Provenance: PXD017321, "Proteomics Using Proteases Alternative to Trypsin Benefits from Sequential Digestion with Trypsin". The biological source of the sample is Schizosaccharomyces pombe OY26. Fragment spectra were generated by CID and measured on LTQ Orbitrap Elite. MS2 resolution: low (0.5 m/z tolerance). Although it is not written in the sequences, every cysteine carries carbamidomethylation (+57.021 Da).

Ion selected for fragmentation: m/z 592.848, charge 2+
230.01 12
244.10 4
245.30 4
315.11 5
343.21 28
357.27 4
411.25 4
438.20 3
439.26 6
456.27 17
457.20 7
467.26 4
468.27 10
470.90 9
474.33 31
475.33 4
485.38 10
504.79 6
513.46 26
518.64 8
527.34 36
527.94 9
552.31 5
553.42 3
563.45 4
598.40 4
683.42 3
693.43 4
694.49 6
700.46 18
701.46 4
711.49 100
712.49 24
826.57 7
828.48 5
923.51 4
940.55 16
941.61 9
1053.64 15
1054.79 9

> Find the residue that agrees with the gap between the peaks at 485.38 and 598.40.
It works out to 113.02, which fits leucine or isoleucine (L/I) (residue mass 113.08).

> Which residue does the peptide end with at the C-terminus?
Leucine or isoleucine (L/I).

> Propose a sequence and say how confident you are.
DKIQLIDNLL
Assignment confidence: 99%

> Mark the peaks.
711.49 is b6; 527.34 is b9 2+; 474.33 is y4; 712.49 is b6 13C; 700.46 is y6; 456.27 is y4-H2O; 940.55 is b8; 1053.64 is b9; 468.27 is b4-NH3; 485.38 is b4; 1054.79 is b9 13C; 941.61 is y8; 470.90 is b8 2+; 826.57 is b7; 694.49 is b6-NH3; 828.48 is y7; 475.33 is y4 13C; 245.30 is y2; 598.40 is b5; 357.27 is b3; 467.26 is b4-H2O; 701.46 is y6 13C; 244.10 is b2; 693.43 is b6-H2O

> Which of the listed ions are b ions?
b2, b3, b4, b5, b6, b7, b8 and b9.

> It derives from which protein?
Phosphoglycerate kinase (pgk1, O60101), residues 216 to 225.

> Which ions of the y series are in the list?
y2, y4, y6, y7 and y8.